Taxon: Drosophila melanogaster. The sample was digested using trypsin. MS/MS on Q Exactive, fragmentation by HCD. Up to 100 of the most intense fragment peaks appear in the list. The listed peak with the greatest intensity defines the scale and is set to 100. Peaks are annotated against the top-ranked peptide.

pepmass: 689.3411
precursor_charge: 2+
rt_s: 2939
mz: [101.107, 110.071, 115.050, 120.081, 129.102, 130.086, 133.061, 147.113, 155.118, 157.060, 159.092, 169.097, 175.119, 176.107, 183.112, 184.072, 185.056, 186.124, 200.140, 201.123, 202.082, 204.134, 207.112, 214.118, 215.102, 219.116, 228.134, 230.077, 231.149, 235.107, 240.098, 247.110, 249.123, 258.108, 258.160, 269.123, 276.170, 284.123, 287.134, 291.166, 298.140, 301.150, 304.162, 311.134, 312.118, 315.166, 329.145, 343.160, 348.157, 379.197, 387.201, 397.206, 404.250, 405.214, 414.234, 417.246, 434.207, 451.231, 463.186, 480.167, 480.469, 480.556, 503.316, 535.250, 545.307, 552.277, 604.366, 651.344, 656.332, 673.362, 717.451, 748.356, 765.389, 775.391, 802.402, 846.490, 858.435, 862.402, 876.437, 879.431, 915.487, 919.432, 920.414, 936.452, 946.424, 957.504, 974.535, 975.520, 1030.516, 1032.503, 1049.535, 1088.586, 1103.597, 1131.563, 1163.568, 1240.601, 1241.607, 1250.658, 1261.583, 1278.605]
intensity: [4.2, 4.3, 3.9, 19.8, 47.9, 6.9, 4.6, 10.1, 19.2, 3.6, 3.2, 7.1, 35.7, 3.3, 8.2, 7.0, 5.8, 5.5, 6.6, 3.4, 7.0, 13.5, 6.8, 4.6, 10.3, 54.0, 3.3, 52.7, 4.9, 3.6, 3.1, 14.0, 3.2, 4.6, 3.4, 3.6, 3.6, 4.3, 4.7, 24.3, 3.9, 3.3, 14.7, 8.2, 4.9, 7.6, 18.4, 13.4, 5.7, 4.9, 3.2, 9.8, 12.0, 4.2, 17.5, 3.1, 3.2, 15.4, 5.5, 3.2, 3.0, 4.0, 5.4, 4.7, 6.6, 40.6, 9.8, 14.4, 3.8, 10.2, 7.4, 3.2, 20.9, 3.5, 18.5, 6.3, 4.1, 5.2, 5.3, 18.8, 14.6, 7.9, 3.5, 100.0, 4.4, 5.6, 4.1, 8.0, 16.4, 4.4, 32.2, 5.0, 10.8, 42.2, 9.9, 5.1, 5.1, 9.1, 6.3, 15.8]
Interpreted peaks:
175.12 → y1
183.11 → b2-CH4SO
219.12 → a2
247.11 → b2
287.13 → y2-NH3
304.16 → y2
348.16 → b3
417.25 → y3
463.19 → b4
545.31 → y4
656.33 → y5-NH3
673.36 → y5
802.40 → y6
915.49 → y7
1030.52 → y8
1131.56 → y9
Peptide: M(ox)VTDLEQQIER - secure, 99%
Modified residues: oxidation on M1 | Formula: C56H96N16O22S | Calculated mass: 1376.6606 Da | Explained intensity: 23% | Bond coverage: 9 of 10 | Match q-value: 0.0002 | Source protein: Pre-mRNA-splicing factor Syf2 (Syf2, Q9V5Q4)